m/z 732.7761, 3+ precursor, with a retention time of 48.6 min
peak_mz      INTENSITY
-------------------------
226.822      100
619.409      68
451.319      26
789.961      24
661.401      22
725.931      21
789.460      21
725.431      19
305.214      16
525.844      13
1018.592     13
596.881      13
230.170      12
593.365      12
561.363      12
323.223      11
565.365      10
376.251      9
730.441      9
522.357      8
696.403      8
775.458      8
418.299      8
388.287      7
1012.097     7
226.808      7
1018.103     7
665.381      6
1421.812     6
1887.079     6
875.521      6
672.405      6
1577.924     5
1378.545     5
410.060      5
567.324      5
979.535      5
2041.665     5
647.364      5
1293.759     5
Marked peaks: 451.319 -> y1 +K(tmtpro), 522.357 -> y2 +A, 619.409 -> y3 +P, 875.521 -> y5 +QQ, 376.251 -> b1 +(tmtpro)-A, 525.844 -> b4^2 +K(tmtpro)IE, 561.363 -> b5^2 +A, 596.881 -> b6^2 +A, 661.401 -> b7^2 +E, 725.431 -> b8^2 +Q, 1577.924 -> b9 +Q, 789.460 -> b9^2, 730.441 -> y4-17, 305.214 -> intact tag, 725.931 -> b8^2 isotope, 789.961 -> b9^2 isotope
Proposed peptides: {"(tmtpro)-AK(tmtpro)IEAAEQQPAK(tmtpro)": "very strong"}
Monoisotopic mass: 2195.3096 Da
Error: -1.4 ppm
Intensity explained: 52%
Taxon: Bdellovibrio bacteriovorus
Order taken from the database: K2-E4

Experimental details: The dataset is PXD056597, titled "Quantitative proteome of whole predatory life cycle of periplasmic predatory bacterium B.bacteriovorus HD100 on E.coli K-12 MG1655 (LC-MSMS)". The sample was taken from Bdellovibrio bacteriovorus HD100. Sample conditions: strain: HD100 and K-12 MG1655; material: cell pellet; genotype: wild type; medium: Ca/HEPES buffer. The peptides result from digestion with trypsin. Instrument used: Orbitrap Fusion Lumos.